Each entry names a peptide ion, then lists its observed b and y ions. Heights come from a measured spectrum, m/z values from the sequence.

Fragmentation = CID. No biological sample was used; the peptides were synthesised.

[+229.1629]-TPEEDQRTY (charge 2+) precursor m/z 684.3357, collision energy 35
567.2885;100% = y4
801.3828;97% = b5
1037.4534;20% = y8
331.2179;13% = b1
543.2749;9% = b7 2+
557.3132;7% = b3
811.3581;4% = y6
593.7987;3% = b8 2+
929.4413;2% = b6
519.2303;1% = y8 2+

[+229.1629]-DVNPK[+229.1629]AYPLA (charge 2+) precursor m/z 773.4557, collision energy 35
623.8635;100% = b7 2+
728.9318;32% = b9 2+
542.3318;30% = b6 2+
345.1971;11% = b1
558.3085;11% = b3
672.3898;10% = b8 2+
988.6029;10% = y7
506.8132;9% = b5 2+
1246.7196;9% = b7
1083.6562;6% = b6
1102.6458;5% = y8
444.2656;4% = b2
1201.7142;4% = y9
300.1918;3% = y3
463.2551;3% = y4
1012.6191;2% = b5
891.5501;1% = y6

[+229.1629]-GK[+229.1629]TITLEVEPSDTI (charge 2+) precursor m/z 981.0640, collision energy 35
715.4370;100% = b9 2+
864.9929;65% = b12 2+
1429.8667;58% = b9
601.3815;37% = b7 2+
650.9156;31% = b8 2+
915.5167;29% = b13 2+
532.2613;25% = y5
1300.8241;25% = b8
1201.7556;16% = b7
1072.7130;12% = b6
959.6290;8% = b5
763.9633;6% = b10 2+
807.4794;4% = b11 2+
661.3039;3% = y6
745.4973;3% = b3
858.5813;2% = b4
760.3723;1% = y7
889.4149;1% = y8

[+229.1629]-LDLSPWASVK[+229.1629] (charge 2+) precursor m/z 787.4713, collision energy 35
916.5453;100% = y6
458.2812;83% = b2
658.3973;76% = b4
1116.6615;46% = y8
1003.5774;42% = y7
376.2757;41% = y1
571.3653;33% = b3
562.3762;27% = y3
633.4133;20% = y4
1231.6884;18% = y9
941.5294;14% = b6
1012.5665;14% = b7
458.7763;13% = y6 2+
475.3441;13% = y2
343.2543;11% = b1
1198.6670;10% = b9
1099.5985;9% = b8
819.4926;7% = y5
558.8344;5% = y8 2+
755.4501;5% = b5